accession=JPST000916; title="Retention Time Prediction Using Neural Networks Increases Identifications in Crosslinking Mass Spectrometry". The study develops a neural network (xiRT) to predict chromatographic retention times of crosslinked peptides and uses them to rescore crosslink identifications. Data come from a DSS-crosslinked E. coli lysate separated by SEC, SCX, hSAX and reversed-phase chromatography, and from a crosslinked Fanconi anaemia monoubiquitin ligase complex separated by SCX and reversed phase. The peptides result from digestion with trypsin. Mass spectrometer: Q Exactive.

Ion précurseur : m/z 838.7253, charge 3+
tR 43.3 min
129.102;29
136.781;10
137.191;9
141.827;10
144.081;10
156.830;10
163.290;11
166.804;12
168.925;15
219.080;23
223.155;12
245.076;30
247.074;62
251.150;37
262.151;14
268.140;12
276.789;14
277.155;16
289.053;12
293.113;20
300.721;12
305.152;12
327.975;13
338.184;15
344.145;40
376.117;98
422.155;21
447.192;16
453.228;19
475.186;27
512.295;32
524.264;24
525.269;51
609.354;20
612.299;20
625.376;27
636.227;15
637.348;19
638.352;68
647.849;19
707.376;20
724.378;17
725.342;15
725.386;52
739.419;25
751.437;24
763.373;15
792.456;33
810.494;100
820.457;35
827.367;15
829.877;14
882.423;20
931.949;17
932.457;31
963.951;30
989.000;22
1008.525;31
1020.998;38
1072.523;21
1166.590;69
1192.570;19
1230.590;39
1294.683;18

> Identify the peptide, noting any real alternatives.
MDEVIYEEFKGTGNM(+15.99)ELHLSR
How sure: 0.99

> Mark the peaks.
a2 (219.080), b2 (247.074), y2 (262.151), internal HLS (338.184), internal DEV (344.145), b3 (376.117), internal YEE (422.155), a4 (447.192), b4 (475.186), y4 (512.295), y5 (625.376), y15 2+ (882.423), y16-CH4SO 2+ (931.949), y16-CH4SO 2+ isotope (932.457), y16 2+ (963.951), y9-CH4SO (1008.525), y9 (1072.523), y11-CH4SO (1166.590), y11 (1230.590), y12-CH4SO (1294.683)